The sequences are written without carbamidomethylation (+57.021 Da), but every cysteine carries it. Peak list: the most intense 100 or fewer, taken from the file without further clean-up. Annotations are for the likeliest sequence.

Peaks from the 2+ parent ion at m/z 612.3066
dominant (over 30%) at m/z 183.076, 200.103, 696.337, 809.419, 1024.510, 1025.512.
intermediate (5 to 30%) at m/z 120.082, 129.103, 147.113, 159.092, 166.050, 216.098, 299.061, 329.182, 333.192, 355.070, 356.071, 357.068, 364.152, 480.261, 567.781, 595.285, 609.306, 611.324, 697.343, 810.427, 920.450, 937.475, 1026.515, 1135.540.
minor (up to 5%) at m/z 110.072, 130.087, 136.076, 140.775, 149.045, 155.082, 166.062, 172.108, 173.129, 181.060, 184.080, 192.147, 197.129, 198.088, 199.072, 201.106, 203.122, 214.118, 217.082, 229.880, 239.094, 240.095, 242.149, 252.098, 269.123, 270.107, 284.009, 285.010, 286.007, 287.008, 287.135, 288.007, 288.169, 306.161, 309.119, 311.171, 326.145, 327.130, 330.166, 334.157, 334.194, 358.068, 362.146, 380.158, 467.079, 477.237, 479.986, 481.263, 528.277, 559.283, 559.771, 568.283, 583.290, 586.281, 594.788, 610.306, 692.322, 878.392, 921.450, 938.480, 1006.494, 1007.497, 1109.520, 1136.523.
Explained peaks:
imm F: 120.082
y1-H2O: 129.103
y1-NH3: 130.087
y1: 147.113
imm W: 159.092
int SQ-H2O: 198.088
int SE-H2O: 199.072
int SQ: 216.098
int SE: 217.082
int QL: 242.149
int FW-CO: 306.161
int SQL-H2O: 311.171
int SQL: 329.182
int LSE: 330.166
y2: 333.192
int FW: 334.157
y2+i: 334.194
int SEF: 364.152
int LSEF: 477.237
y3: 480.261
y3+i: 481.263
y4: 609.306
y4+i: 610.306
y5: 696.337
y5+i: 697.343
y6: 809.419
y6+i: 810.427
y7-NH3: 920.450
y7-NH3+i: 921.450
y7: 937.475
y7+i: 938.480
y8-H2O: 1006.494
y8-H2O+i: 1007.497
y8: 1024.510
y8+i: 1025.512
y8+2i: 1026.515
Best candidate: (+43.01)-RSQLSEFWK
Certainty: high
Mods: carbamylation on the N-terminus | Formula: C55H82N16O16 | Theoretical neutral mass: 1222.6095 Da | Explained intensity: 59% | Bonds covered: 8 of 8 | Protein: Cathepsin E (CTSE, P14091) | Location: 39-47 | Organism: Homo sapiens

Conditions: Species sampled: Homo sapiens. Dissociation method: HCD.